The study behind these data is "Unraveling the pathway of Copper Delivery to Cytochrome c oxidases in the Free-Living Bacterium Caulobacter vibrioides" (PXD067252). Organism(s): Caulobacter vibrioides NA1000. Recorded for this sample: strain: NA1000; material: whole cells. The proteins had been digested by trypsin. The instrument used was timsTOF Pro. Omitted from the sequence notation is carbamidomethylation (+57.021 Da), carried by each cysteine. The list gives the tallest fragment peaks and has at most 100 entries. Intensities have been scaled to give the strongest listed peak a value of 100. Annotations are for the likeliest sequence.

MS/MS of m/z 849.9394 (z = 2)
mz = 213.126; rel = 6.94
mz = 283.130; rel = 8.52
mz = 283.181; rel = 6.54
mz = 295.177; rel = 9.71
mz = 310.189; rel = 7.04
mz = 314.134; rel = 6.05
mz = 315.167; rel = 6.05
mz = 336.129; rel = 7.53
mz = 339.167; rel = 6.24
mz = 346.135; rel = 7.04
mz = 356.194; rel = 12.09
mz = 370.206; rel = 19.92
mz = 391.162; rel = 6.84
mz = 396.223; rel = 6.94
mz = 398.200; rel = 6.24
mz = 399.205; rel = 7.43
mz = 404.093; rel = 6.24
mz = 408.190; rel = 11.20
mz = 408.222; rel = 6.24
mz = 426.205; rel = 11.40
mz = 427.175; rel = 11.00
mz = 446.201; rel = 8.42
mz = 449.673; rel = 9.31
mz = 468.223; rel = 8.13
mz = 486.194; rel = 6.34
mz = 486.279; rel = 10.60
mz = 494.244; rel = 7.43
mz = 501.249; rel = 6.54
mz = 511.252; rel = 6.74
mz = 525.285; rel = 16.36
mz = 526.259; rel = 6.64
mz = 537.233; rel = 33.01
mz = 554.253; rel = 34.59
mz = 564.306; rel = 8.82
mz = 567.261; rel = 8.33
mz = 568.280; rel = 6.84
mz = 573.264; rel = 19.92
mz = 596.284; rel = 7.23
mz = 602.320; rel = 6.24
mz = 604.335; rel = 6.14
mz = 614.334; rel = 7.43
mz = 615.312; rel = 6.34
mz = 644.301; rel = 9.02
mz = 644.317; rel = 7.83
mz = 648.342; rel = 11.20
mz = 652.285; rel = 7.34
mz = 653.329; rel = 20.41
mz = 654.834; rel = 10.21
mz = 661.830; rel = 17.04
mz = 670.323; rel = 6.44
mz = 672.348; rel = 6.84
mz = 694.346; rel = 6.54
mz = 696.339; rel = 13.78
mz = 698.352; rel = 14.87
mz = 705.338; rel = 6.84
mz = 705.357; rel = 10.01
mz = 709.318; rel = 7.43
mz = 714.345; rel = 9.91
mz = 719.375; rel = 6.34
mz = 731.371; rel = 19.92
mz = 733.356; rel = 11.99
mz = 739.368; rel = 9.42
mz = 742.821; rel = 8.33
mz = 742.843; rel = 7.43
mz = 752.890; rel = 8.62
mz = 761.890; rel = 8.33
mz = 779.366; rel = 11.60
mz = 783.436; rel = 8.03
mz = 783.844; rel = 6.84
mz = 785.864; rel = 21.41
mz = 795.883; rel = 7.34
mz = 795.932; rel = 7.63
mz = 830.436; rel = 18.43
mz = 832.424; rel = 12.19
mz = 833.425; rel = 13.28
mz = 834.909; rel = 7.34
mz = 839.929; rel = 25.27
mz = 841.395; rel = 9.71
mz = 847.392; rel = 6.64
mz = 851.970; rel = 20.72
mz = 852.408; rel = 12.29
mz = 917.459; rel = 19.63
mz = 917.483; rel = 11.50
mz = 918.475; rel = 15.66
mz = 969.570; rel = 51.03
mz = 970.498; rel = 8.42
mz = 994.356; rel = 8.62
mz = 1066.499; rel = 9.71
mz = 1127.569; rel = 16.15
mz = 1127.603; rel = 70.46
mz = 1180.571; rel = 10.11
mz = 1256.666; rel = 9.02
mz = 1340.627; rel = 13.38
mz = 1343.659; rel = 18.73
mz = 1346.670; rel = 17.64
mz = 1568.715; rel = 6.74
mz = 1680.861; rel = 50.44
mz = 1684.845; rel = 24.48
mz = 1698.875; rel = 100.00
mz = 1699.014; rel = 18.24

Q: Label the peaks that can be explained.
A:
ion	m/z
SEP internal	314.134
NLS internal	315.167
b3-NH3	339.167
b3	356.194
b4-NH3	426.205
b5-H2O	554.253
y10²⁺	564.306
y5	602.320
b6-NH3	652.285
y12²⁺	672.348
y6-NH3	714.345
y6	731.371
y7	830.436
b8-NH3	852.408
y8	917.459
y10	1127.603
y11	1256.666
y12	1343.659
precursor	1698.875

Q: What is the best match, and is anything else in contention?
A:
  QNLSEPLSVEQLADR, probability 0.99

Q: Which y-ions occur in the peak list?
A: y5, y6, y7, y8, y10, y11 and y12.

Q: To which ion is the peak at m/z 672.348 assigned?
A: Identity of m/z 672.348: y12²⁺ - the last 12 residues (SEPLSVEQLADR), charge 2+.

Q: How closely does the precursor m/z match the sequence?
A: We calculate m/z 849.9365, so the error is +3.4 ppm.